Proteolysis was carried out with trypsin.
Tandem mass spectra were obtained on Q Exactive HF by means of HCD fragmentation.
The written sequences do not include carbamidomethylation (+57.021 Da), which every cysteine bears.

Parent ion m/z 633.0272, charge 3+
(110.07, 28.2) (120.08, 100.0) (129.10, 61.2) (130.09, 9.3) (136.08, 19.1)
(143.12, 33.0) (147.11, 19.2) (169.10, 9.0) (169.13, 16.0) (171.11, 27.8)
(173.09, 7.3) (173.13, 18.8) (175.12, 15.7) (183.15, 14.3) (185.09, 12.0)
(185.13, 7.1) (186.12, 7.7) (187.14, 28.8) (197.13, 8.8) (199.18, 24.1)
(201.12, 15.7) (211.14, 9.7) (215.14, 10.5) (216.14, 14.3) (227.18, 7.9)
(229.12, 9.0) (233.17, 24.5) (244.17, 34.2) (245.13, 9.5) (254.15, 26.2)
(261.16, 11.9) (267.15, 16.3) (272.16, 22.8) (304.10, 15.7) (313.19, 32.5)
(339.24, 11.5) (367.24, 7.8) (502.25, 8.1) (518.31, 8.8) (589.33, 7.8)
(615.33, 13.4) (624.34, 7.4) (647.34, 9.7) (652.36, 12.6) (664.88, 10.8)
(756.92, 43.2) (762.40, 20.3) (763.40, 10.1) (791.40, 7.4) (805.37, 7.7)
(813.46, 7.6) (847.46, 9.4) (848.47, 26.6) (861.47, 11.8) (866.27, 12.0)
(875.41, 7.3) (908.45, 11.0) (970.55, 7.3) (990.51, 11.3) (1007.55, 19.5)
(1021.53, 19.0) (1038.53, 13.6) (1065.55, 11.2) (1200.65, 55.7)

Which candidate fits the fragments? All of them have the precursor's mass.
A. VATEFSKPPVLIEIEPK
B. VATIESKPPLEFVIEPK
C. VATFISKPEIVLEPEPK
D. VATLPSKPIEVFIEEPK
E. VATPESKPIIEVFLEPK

Choice D, VATLPSKPIEVFIEEPK. Count of matched b and y ions: 7 for A, 7 for B, 5 for C, 13 for D and 6 for E.

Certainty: 99%
Peak labels: 120.08 is imm(F), 129.10 is y1-18, 1200.65 is y10, 756.92 is y13^2, 244.17 is y2, 143.12 is a2, 313.19 is internal PSK, 187.14 is internal TL-28, 171.11 is b2, 254.15 is b3-18, 233.17 is internal FI-28, 272.16 is b3, 762.40 is y6, 147.11 is y1, 201.12 is internal EV-28, 183.15 is internal LP-28, 216.14 is internal SK, 615.33 is y5, 652.36 is internal PSKPIE, 185.09 is internal PS, 261.16 is internal FI, 861.47 is y7, 339.24 is internal KPI, 990.51 is y8, 664.88 is y11^2, 215.14 is internal TL, 211.14 is internal LP, 130.09 is y1-17, 229.12 is internal EV, 197.13 is internal TL-18, 502.25 is y4, 367.24 is b4-18, 813.46 is y14^2, 173.09 is internal AT